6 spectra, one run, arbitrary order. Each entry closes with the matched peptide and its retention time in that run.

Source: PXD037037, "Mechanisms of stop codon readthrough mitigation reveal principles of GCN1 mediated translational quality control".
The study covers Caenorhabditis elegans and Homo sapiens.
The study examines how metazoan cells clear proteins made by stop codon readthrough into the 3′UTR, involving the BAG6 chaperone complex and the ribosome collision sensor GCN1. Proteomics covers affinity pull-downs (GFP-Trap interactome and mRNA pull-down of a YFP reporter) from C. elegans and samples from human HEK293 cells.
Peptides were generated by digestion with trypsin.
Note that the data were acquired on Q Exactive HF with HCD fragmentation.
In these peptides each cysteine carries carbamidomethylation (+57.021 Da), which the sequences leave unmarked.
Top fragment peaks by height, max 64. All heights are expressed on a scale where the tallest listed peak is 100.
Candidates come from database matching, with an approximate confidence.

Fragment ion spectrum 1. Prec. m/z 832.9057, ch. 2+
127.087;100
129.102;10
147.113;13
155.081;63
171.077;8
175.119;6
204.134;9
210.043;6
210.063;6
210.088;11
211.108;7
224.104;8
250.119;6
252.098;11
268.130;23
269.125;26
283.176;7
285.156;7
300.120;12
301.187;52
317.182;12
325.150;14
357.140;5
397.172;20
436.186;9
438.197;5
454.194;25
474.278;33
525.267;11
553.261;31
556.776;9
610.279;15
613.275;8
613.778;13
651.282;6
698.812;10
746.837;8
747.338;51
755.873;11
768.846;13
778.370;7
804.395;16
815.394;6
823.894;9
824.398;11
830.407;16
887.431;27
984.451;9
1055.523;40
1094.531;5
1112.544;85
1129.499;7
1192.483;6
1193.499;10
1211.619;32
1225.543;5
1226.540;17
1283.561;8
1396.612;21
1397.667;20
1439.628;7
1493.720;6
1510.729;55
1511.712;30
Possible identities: {"GPP[Oxidation]GEVGPAGPSGDNGRK": "highly likely, 90%"}
Annotation: 147.113 -> y1, 474.278 -> y4, 830.407 -> y8, 887.431 -> y9, 1055.523 -> y11, 1112.544 -> y12, 556.776 -> y12(2+), 1211.619 -> y13, 1397.667 -> y15, 1510.729 -> y16, 755.873 -> y16(2+), 804.395 -> y17(2+), 155.081 -> b2, 268.130 -> b3, 325.150 -> b4, 454.194 -> b5, 553.261 -> b6, 610.279 -> b7, 778.370 -> b9, 129.102 -> y1-H2O, 1094.531 -> y12-H2O, 1493.720 -> y16-NH3, 250.119 -> b3-H2O, 436.186 -> b5-H2O, 127.087 -> a2, 525.267 -> a6, 823.894 -> parent-H2O(2+), 824.398 -> parent-NH3(2+), 171.077 -> internal-P[Oxidation]G, 211.108 -> internal-PP[Oxidation], 300.120 -> internal-P[Oxidation]GE, 357.140 -> internal-PSGD, 397.172 -> internal-PP[Oxidation]GE
tR = 24.1 min

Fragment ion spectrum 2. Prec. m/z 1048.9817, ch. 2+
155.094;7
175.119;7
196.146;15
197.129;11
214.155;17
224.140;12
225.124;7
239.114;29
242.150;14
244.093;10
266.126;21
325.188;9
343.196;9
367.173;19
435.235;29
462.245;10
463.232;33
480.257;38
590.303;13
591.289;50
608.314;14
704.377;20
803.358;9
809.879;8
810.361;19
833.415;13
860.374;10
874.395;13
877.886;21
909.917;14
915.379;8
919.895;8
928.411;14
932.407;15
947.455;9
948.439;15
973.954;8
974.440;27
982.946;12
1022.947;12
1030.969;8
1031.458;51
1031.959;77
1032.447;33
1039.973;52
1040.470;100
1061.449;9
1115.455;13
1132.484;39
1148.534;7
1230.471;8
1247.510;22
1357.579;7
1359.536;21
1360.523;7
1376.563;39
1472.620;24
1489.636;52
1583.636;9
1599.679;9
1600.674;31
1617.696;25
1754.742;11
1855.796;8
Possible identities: {"QLTHQLEDAEERADQAEN": "almost certain, 99%"}
Annotation: 803.358 -> y7, 932.407 -> y8, 1061.449 -> y9, 1132.484 -> y10, 1247.510 -> y11, 1376.563 -> y12, 1489.636 -> y13, 1617.696 -> y14, 1754.742 -> y15, 877.886 -> y15(2+), 1855.796 -> y16, 928.411 -> y16(2+), 242.150 -> b2, 343.196 -> b3, 480.257 -> b4, 608.314 -> b5, 982.946 -> b17(2+), 244.093 -> y2-H2O, 915.379 -> y8-NH3, 1115.455 -> y10-NH3, 1230.471 -> y11-NH3, 1359.536 -> y12-NH3, 1472.620 -> y13-NH3, 1599.679 -> y14-H2O, 1600.674 -> y14-NH3, 919.895 -> y16-NH3(2+), 224.140 -> b2-H2O, 225.124 -> b2-NH3, 325.188 -> b3-H2O, 462.245 -> b4-H2O, 463.232 -> b4-NH3, 590.303 -> b5-H2O, 591.289 -> b5-NH3, 704.377 -> b6-NH3, 833.415 -> b7-NH3, 947.455 -> b8-H2O, 948.439 -> b8-NH3, 1148.534 -> b10-NH3, 809.879 -> b14-H2O(2+), 810.361 -> b14-NH3(2+), 874.395 -> b15-NH3(2+), 909.917 -> b16-NH3(2+), 973.954 -> b17-H2O(2+), 974.440 -> b17-NH3(2+), 214.155 -> a2, 1039.973 -> parent-H2O(2+), 1040.470 -> parent-NH3(2+), 239.114 -> internal-TH, 266.126 -> internal-HQ, 367.173 -> internal-THQ
tR = 67.2 min

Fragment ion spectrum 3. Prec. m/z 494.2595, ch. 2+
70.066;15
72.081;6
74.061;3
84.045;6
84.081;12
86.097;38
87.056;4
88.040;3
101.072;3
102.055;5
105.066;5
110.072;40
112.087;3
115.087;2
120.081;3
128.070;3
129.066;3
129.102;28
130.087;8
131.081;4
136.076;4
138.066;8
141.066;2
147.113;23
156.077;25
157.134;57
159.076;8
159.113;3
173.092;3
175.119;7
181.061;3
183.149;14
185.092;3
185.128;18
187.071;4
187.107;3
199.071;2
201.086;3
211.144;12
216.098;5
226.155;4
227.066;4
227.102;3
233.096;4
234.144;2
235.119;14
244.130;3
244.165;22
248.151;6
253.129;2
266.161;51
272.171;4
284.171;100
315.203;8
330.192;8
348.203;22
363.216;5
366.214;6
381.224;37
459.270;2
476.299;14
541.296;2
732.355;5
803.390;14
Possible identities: {"AIASNSEAPK": "almost certain, 99%"}
Annotation: 147.113 -> y1, 244.165 -> y2, 315.203 -> y3, 732.355 -> y7, 803.390 -> y8, 185.128 -> b2, 129.102 -> y1-H2O, 130.087 -> y1-NH3, 226.155 -> y2-H2O, 157.134 -> a2, 70.066 -> P immonium, 84.045 -> E-H2O immonium, 84.081 -> K-NH3 immonium, 86.097 -> L/I immonium, 87.056 -> N immonium, 102.055 -> E immonium
tR = 18.6 min

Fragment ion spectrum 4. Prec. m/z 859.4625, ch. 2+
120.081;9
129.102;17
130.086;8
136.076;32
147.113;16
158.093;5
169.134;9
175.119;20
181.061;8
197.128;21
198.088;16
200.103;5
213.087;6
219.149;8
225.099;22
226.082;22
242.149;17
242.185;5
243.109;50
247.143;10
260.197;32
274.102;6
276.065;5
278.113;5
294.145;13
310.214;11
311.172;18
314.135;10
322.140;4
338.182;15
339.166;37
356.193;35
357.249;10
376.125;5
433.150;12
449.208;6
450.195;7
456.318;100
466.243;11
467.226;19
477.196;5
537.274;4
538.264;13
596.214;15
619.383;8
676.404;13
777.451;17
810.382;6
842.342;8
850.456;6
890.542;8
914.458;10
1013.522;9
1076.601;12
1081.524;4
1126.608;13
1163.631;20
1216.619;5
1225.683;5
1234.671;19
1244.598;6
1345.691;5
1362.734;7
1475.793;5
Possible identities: {"QNLQASGEITGYPVLK": "almost certain, 99%"}
Annotation: 147.113 -> y1, 260.197 -> y2, 456.318 -> y4, 619.383 -> y5, 676.404 -> y6, 777.451 -> y7, 890.542 -> y8, 1076.601 -> y10, 1163.631 -> y11, 1234.671 -> y12, 1362.734 -> y13, 243.109 -> b2, 356.193 -> b3, 129.102 -> y1-H2O, 130.086 -> y1-NH3, 242.185 -> y2-H2O, 1345.691 -> y13-NH3, 225.099 -> b2-H2O, 226.082 -> b2-NH3, 338.182 -> b3-H2O, 339.166 -> b3-NH3, 466.243 -> b4-H2O, 467.226 -> b4-NH3, 537.274 -> b5-H2O, 538.264 -> b5-NH3, 810.382 -> b8-H2O, 1081.524 -> b11-H2O, 1244.598 -> b12-H2O, 850.456 -> parent-H2O(2+), 169.134 -> internal-PV-CO, 197.128 -> internal-PV, 200.103 -> internal-QA, 242.149 -> internal-LQ, 274.102 -> internal-SGE, 310.214 -> internal-PVL, 322.140 -> internal-TGY, 136.076 -> Y immonium
tR = 107.0 min

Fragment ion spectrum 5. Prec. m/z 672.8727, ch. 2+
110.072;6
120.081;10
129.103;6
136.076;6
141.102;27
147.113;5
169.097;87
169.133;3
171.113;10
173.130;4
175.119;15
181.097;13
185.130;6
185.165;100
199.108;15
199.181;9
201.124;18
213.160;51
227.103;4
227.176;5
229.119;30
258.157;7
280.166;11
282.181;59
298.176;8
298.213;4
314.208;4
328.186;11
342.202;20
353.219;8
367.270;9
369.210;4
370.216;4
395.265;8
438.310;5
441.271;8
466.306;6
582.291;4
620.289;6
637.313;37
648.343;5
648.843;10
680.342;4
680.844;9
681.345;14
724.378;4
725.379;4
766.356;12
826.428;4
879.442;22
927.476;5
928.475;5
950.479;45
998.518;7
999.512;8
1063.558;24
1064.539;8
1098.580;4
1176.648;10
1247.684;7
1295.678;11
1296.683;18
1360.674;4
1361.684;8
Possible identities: {"PALIALEPMYAR": "almost certain, 99%"}
Annotation: 175.119 -> y1, 637.313 -> y5, 766.356 -> y6, 879.442 -> y7, 950.479 -> y8, 1063.558 -> y9, 1176.648 -> y10, 1247.684 -> y11, 169.097 -> b2, 282.181 -> b3, 395.265 -> b4, 466.306 -> b5, 620.289 -> y5-NH3, 141.102 -> a2, 367.270 -> a4, 438.310 -> a5, 185.130 -> internal-AL, 199.108 -> internal-EP-CO, 199.181 -> internal-LI-CO, 227.103 -> internal-EP, 227.176 -> internal-LI, 298.213 -> internal-ALI, 136.076 -> Y immonium
tR = 134.7 min

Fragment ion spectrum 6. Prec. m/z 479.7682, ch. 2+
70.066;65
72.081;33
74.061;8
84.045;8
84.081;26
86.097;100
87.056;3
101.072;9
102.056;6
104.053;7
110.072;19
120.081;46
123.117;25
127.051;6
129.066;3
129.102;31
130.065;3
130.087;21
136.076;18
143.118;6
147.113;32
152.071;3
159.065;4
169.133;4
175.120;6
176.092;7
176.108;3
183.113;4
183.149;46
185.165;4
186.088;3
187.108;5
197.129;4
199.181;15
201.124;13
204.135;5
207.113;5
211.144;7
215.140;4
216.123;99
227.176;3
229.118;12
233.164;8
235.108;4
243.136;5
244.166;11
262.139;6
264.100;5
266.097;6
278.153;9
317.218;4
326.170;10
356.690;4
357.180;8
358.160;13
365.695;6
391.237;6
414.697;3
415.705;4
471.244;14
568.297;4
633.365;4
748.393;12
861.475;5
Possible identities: {"PIDIELMK": "almost certain, 99%"}
Annotation: 147.113 -> y1, 278.153 -> y2, 391.237 -> y3, 633.365 -> y5, 748.393 -> y6, 861.475 -> y7, 211.144 -> b2, 326.170 -> b3, 568.297 -> b5, 129.102 -> y1-H2O, 130.087 -> y1-NH3, 365.695 -> y6-H2O(2+), 183.149 -> a2, 358.160 -> internal-DIE, 471.244 -> internal-IDIE, 70.066 -> P immonium, 84.045 -> E-H2O immonium, 84.081 -> K-NH3 immonium, 86.097 -> L/I immonium, 102.056 -> E immonium, 104.053 -> M immonium
tR = 105.9 min